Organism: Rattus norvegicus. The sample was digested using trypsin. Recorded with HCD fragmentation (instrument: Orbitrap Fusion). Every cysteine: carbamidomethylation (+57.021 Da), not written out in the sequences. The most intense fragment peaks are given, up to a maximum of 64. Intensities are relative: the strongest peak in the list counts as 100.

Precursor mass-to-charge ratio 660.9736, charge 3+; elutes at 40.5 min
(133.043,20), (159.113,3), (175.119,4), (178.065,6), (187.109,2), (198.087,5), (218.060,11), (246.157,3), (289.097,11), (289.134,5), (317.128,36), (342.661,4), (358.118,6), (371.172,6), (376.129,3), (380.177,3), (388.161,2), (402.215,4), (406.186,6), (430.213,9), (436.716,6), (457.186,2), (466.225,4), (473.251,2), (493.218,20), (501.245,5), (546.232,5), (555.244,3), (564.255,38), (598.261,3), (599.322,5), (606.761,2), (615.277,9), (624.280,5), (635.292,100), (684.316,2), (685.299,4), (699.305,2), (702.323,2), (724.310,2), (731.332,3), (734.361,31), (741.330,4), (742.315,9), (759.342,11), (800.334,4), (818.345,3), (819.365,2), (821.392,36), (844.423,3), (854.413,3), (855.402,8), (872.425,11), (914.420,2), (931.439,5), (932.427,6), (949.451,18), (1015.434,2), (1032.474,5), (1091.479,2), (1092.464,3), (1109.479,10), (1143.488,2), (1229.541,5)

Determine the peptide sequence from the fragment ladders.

Converting the precursor at m/z 660.9736 (3+) to neutral mass gives 1979.899 Da.

Beginning at water plus a proton (19.018), read the y ions from the C-terminus:
y1 175.119: +156.101 = R
y2 246.157: +71.038 = A
y3 406.186: +160.029 = C(+57.02)
y4 493.218: +87.032 = S
y5 564.255: +71.037 = A
y6 635.292: +71.037 = A
y7 734.361: +99.069 = V
y8 821.392: +87.031 = S
y9 949.451: +128.059 = Q
y10 1109.479: +160.028 = C(+57.02)
From the last y ion to the intact peptide (MH+): 871.43 = an unresolved gap

b-ion series, N-terminus onward, starting at 1.007 (a proton):
b2 218.060: +217.053 = tentatively C(+57.02) + G, order unknown
b3 317.128: +99.068 = V
b4 430.213: +113.085 = L/I
b5 501.245: +71.032 = A
b7 702.323: +201.078 = tentatively N + S, order unknown
b8 759.342: +57.019 = G
b9 872.425: +113.083 = L/I

Putting the steps together: [gap 217.053]VLA[gap 201.078]GLCQSVAASCAR. This is not a full sequence. Mass does not tell L from I, so L stands for either.

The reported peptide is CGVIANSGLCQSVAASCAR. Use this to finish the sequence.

C[Carbamidomethyl]G accounts for the 217.053 gap (calc. 217.052).
NS accounts for the 201.078 gap (calc. 201.075).
Whole peptide: calculated 1979.898 Da, measured 1979.899.

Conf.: very strong, 99%
Fragment assignments: 133.04 [a1], 159.11 [internal SV-CO], 175.12 [y1], 187.11 [internal SV], 218.06 [b2], 246.16 [y2], 289.10 [internal CQ], 289.13 [a3], 317.13 [b3], 358.12 [internal CQS-H2O], 376.13 [internal CQS], 402.22 [a4], 406.19 [y3], 430.21 [b4], 466.23 [y9-H2O++], 473.25 [a5], 493.22 [y4], 501.25 [b5], 555.24 [y10++], 564.26 [y5], 598.26 [b6-NH3], 635.29 [y6], 684.32 [b7-H2O], 685.30 [b7-NH3], 702.32 [b7], 734.36 [y7], 741.33 [b8-H2O], 742.32 [b8-NH3], 759.34 [b8], 821.39 [y8], 854.41 [b9-H2O], 855.40 [b9-NH3], 872.43 [b9], 931.44 [y9-H2O], 932.43 [y9-NH3], 949.45 [y9], 1015.43 [b10-NH3], 1091.48 [y10-H2O], 1092.46 [y10-NH3], 1109.48 [y10], 1143.49 [b11-NH3], 1229.54 [b12-H2O]